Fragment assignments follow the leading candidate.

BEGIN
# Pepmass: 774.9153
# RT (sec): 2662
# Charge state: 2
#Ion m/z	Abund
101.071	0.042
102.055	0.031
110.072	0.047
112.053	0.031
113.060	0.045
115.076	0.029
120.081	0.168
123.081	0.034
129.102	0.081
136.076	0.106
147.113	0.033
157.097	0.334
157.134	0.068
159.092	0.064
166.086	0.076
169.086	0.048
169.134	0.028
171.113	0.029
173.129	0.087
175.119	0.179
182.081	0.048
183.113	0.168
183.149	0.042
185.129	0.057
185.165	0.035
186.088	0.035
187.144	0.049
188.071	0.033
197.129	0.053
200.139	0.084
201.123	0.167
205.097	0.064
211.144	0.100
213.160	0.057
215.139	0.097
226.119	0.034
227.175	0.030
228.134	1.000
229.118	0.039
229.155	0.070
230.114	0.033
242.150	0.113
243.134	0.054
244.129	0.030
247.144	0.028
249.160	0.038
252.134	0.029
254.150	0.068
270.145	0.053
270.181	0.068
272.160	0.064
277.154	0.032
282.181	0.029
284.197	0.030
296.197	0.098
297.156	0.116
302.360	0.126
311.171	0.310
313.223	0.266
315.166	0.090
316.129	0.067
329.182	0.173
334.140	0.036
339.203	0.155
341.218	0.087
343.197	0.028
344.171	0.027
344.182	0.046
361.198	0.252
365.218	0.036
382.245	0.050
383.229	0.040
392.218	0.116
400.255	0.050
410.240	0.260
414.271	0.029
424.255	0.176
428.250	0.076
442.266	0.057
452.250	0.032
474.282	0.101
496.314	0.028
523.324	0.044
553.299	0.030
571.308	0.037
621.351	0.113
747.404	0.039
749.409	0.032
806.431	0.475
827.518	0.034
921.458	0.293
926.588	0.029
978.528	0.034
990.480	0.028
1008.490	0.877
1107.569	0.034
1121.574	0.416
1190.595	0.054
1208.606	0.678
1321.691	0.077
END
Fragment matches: 101.07 imm. Q, 120.08 imm. F, 129.10 a2, 157.10 b2, 157.13 AL-CO internal, 159.09 imm. W, 173.13 LS-CO internal, 175.12 y1, 183.11 LS-H2O internal, 185.13 AL internal, 186.09 GQ internal, 200.14 a3, 201.12 LS internal, 228.13 b3, 242.15 GAL internal, 254.15 ALS-H2O internal, 272.16 ALS internal, 313.22 a4, 329.18 GALS internal, 341.22 b4, 344.17 y2-NH3, 361.20 y2, 400.26 a5, 410.24 b5-H2O, 428.25 b5, 474.28 y3, 523.32 b6-H2O, 621.35 y4, 749.41 y5, 806.43 y6, 921.46 y7, 990.48 y8-H2O, 1008.49 y8, 1121.57 y9, 1190.60 y10-H2O, 1208.61 y10, 1321.69 y11
ID: VGALSLSDGQFIWR
Chance of being right: 99%
Not ruled out: none
PTMs: none | Chemical formula: C71H109N19O20 | Monoisotopic mass: 1547.8096 Da | Bonds covered: 12 of 13 | Source protein: Outer membrane protein assembly factor BamB (bamB, A0AAN5PFP1) | Organism: Legionella pneumophila | Peptide ends: one end was not made by the enzyme

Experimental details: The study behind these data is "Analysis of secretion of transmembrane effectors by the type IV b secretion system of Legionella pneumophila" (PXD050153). Source organism: Legionella pneumophila. The peptides come from proteins digested with trypsin. Tandem mass spectra were obtained on Q Exactive by means of HCD fragmentation.